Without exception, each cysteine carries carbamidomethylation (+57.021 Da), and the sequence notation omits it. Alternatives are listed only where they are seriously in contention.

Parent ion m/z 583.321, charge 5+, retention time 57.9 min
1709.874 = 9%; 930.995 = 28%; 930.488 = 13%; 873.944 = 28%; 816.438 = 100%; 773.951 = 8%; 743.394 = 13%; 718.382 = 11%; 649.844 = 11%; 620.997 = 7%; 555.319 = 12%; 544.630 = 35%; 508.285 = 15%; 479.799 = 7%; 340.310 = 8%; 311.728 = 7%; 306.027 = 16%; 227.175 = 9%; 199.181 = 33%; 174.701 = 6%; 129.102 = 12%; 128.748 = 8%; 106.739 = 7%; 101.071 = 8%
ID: LLEAQIATGGVIDPVHSHRVPVDVAYR
Conf.: 90%
PTMs: none | Intensity explained: 74% | Cleavages seen: 8 of 26 | Order not shown by the fragments: E3-Q5, I6-V11, P14-V15, S17-D23, V24-R27
Peak annotations:
816.438  y14^2
544.630  y14^3
199.181  a2
930.995  y16^2 isotope
873.944  y15^2
508.285  y4
930.488  y16^2
555.319  b5
718.382  y12^2
649.844  y11^2
227.175  b2
101.071  imm Q

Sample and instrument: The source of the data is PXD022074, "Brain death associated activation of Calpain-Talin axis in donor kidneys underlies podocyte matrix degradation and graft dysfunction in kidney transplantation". Sample organism: Homo sapiens. Conditions of this sample: run type: fraction series; material: kidney cortex biopsy, pooled; fraction: gel slice 03. For digestion, trypsin was used. Which instrument? Q Exactive HF.